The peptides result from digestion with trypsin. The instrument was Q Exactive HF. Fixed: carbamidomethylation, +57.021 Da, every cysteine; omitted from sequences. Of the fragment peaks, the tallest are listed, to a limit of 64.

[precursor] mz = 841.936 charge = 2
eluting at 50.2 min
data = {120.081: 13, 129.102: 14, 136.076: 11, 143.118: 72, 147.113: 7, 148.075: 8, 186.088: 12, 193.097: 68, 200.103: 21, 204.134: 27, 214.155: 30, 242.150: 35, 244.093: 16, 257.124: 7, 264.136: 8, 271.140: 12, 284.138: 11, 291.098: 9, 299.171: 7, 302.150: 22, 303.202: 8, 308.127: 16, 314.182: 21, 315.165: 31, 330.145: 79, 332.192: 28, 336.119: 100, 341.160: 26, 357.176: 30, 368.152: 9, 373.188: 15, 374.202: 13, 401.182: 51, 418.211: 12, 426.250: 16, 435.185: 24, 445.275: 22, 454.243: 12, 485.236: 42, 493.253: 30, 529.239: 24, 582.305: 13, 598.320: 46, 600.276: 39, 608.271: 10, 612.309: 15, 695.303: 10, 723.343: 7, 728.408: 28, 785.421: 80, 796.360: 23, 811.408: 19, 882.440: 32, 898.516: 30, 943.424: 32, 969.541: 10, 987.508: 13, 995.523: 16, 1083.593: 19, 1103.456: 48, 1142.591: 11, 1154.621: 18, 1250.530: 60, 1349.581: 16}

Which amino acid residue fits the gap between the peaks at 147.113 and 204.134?
The residue matching the gap of 57.021 is glycine (G), residue mass 57.021.

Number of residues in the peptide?
The peptide has 16 residues.

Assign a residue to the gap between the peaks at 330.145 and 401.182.
A residue mass of 71.037, that of alanine (A), matches the observed gap of 71.037.

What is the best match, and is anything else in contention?
(pyro)-QFAAQANAIGPWIQGK, 99%

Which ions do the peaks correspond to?
mz,ion
147.11,y1 +K
204.13,y2 +G
332.19,y3 +Q
445.28,y4 +I
728.41,y6 +PW
898.52,y8 +IG
969.54,y9 +A
1083.59,y10 +N
1154.62,y11 +A
330.15,b3 +(pyro)-QFA
401.18,b4 +A
529.24,b5 +Q
600.28,b6 +A
129.10,y1-H2O
314.18,y3-H2O
315.17,y3-NH3
302.15,a3
373.19,a4
242.15,int. AIG
257.12,int. ANA
271.14,int. AAQ
299.17,int. NAI
341.16,int. GPW
454.24,int. IGPW
582.31,int. PWIQG
120.08,immonium F

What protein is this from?
Alpha-actinin-3 (Actn3, O88990), residues 647 to 662.